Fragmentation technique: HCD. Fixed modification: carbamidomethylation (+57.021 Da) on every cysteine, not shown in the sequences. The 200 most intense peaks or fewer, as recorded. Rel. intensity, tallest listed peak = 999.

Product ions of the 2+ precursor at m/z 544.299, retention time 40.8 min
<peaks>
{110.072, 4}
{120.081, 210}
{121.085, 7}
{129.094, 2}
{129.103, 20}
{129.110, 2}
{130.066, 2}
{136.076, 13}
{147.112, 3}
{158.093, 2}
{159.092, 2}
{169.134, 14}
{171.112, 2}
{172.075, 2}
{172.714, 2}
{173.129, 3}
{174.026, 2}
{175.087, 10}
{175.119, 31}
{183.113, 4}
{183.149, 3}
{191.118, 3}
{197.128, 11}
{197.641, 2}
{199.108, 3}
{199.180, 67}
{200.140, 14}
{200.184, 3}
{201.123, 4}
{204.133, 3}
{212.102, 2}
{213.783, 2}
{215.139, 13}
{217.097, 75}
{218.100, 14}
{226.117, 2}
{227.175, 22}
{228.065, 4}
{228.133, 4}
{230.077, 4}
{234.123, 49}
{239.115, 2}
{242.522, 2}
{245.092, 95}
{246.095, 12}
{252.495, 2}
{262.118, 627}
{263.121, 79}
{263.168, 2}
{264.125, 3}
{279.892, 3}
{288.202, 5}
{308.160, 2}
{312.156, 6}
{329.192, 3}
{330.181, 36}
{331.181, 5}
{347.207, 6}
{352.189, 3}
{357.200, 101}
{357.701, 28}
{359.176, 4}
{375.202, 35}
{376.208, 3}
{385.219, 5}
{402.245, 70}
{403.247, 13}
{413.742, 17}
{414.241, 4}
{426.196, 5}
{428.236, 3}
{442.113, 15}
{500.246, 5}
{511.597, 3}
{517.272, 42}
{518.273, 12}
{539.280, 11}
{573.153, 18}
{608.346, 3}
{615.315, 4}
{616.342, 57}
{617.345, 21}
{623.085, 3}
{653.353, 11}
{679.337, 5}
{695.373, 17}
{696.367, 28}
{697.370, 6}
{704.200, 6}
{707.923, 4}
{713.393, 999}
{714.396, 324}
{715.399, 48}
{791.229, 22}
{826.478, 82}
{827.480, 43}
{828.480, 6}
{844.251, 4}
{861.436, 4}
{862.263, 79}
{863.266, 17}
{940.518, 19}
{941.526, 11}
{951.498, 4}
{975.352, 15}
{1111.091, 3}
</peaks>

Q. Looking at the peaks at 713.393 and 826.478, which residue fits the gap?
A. The spacing comes out at 113.085. That corresponds to leucine or isoleucine (L/I), residue mass 113.084.

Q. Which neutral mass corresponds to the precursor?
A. First m/z − 1.00728, then × 2: 1086.583 Da.

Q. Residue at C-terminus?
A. R, arginine.

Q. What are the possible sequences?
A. FNIPVDNLR
ID confidence: firm
Other candidates: -

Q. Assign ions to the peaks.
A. imm. F = 120.081; imm. F isotope = 121.085; y1-NH3 = 158.093; internal PV-CO = 169.134; y1 = 175.119; internal PV = 197.128; internal NI-CO = 200.140; internal NI = 228.133; internal DN = 230.077; a2 = 234.123; b2-NH3 = 245.092; b2-NH3 isotope = 246.095; b2 = 262.118; b2 isotope = 263.121; b2 2nd isotope = 264.125; y2 = 288.202; internal PVD = 312.156; a3 = 347.207; y6²⁺ = 357.200; y6²⁺ isotope = 357.701; b3 = 375.202; b3 isotope = 376.208; y3-NH3 = 385.219; y3 = 402.245; y3 isotope = 403.247; y7²⁺ = 413.742; y7²⁺ isotope = 414.241; internal PVDN = 426.196; y4-NH3 = 500.246; y4 = 517.272; y4 isotope = 518.273; internal PVDNL = 539.280; y5 = 616.342; y5 isotope = 617.345; y6-NH3 = 696.367; y6-NH3 isotope = 697.370; y6 = 713.393; y6 isotope = 714.396; y6 2nd isotope = 715.399; y7 = 826.478; y7 isotope = 827.480; y7 2nd isotope = 828.480; y8 = 940.518; y8 isotope = 941.526

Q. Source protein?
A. Phosphoribosyl pyrophosphate synthase-associated protein 2 (PRPSAP2, O60256), residues 156 to 164.

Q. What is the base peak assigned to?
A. The ion observed at m/z 713.393 is y6. It represents the last 6 residues (PVDNLR), charge 1+.

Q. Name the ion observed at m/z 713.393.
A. m/z 713.393 is due to y6, that is, the last 6 residues (PVDNLR), charge 1+.

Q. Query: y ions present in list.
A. y1, y2, y3, y4, y5, y6, y7 and y8.